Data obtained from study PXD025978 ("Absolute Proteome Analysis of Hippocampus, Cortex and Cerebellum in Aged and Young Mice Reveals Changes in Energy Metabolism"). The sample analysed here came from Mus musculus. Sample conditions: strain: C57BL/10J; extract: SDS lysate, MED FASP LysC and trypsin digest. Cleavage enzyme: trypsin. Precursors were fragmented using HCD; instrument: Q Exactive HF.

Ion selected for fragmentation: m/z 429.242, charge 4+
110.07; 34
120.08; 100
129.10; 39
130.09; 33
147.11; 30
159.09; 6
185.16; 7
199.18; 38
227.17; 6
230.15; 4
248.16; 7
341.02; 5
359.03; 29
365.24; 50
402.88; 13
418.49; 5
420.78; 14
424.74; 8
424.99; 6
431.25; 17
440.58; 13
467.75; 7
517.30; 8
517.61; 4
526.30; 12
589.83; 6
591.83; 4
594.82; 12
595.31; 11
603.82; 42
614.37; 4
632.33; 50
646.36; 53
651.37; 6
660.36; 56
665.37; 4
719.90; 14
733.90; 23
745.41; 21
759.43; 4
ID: HGRTETIRPASIFTK
Posterior probability: 90%
Calculated mass: 1712.9322 Da | Share of listed intensity explained: 56% | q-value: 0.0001 | Taxon: Mus musculus | Neutral mass: 1712.939 Da
Marked peaks:
Imm-H	110.07
Imm-F	120.08
y1-H2O	129.10
y1-NH3	130.09
y1	147.11
y2-H2O	230.15
y2	248.16
b11^3	402.88
precursor-H2O^4	424.74
precursor-H2O^4 13C	424.99
b12^3	440.58
b8-NH3^2	467.75
y14^3	526.30
b11-H2O^2	594.82
b11-NH3^2	595.31
b11^2	603.82
b12^2	660.36
b13^2	733.90